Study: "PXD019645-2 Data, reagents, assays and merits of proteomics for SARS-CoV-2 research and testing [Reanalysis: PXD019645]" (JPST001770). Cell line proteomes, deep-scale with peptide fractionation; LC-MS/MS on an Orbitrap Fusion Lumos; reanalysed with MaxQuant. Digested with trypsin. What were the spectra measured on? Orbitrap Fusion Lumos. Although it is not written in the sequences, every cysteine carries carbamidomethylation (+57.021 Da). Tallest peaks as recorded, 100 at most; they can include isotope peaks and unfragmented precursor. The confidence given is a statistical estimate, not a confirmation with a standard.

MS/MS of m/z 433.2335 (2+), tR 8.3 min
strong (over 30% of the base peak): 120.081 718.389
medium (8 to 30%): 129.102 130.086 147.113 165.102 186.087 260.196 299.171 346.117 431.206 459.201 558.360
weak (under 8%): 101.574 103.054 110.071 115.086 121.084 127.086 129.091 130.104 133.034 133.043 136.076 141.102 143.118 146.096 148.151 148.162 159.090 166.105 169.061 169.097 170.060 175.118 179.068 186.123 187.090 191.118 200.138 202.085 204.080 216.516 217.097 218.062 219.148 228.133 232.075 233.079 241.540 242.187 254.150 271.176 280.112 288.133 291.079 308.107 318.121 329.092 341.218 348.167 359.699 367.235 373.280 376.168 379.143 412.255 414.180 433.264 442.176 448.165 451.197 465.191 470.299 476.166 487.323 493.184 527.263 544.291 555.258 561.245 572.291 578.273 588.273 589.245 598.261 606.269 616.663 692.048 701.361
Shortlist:
- FCANIIK: 0.99
PTMs: only the fixed ones | Molecular formula: C39H64N10O10S | Calculated mass: 864.4528 Da | Precursor error: -0.4 ppm | Stretches of unproven order: none
Peak identities: immonium F at 120.08; immonium F isotope at 121.08; y1-H2O+ at 129.10; y1-NH3+ at 130.09; y1-H2O+ isotope at 130.10; immonium C(cam) at 133.04; y1+ at 147.11; internal-AN at 186.09; internal-AN isotope at 187.09; internal-NI-CO at 200.14; internal-CA-CO at 204.08; internal-NI at 228.13; internal-CA at 232.08; internal-CA isotope at 233.08; y2-H2O+ at 242.19; y2+ at 260.20; a2+ at 280.11; internal-ANI at 299.17; b2+ at 308.11; internal-NII at 341.22; internal-CAN at 346.12; y6++ at 359.70; y3+ at 373.28; b3+ at 379.14; internal-ANII at 412.26; internal-CANI at 459.20; a4+ at 465.19; y4-NH3+ at 470.30; y4+ at 487.32; b4+ at 493.18; y5+ at 558.36; a5+ at 578.27; b5-NH3+ at 589.25; b5+ at 606.27; y6-NH3+ at 701.36; y6+ at 718.39